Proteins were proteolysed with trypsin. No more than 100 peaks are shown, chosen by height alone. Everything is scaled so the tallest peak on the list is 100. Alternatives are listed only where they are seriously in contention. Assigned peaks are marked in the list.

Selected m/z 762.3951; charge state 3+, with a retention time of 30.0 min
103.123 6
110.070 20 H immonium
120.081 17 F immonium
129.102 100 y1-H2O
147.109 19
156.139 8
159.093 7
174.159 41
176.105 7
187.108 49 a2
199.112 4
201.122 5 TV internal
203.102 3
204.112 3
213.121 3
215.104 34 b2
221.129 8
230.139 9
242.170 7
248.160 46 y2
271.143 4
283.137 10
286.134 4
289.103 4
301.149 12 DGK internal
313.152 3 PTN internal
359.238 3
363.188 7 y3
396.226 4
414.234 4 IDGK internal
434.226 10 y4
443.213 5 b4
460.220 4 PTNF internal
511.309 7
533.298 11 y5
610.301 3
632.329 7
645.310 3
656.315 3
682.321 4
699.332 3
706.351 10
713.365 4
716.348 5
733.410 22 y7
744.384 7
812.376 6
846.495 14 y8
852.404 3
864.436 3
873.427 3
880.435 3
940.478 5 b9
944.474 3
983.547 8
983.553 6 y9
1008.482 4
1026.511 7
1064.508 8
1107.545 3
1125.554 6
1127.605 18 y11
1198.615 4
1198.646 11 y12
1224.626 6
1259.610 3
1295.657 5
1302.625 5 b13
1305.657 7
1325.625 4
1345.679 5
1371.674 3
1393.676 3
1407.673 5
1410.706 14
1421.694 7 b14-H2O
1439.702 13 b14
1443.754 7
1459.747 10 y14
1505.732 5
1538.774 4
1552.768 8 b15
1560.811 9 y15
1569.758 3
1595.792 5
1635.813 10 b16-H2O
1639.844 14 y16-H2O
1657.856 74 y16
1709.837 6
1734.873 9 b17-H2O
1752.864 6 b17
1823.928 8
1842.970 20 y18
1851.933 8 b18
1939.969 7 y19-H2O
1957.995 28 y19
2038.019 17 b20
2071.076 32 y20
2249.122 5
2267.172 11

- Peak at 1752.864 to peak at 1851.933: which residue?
  The residue mass of valine (V) is 99.068, which matches the gap of 99.069.

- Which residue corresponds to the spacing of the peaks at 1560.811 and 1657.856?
  The distance between the peaks is 97.045, which fits the residue mass of proline (P), 97.053.

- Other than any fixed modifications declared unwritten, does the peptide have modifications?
  No, there is none to report.

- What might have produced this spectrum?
  DVIDGKPTNFAGSHLTVVADTK, probability 0.99

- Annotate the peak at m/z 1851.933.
  m/z 1851.933 is assigned as b18, that is, the first 18 residues (DVIDGKPTNFAGSHLTVV), charge 1+.

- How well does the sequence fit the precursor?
  Theoretical m/z 762.3973; mass error -2.8 ppm.

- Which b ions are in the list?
  b2, b4, b9, b13, b14, b15, b17, b18 and b20.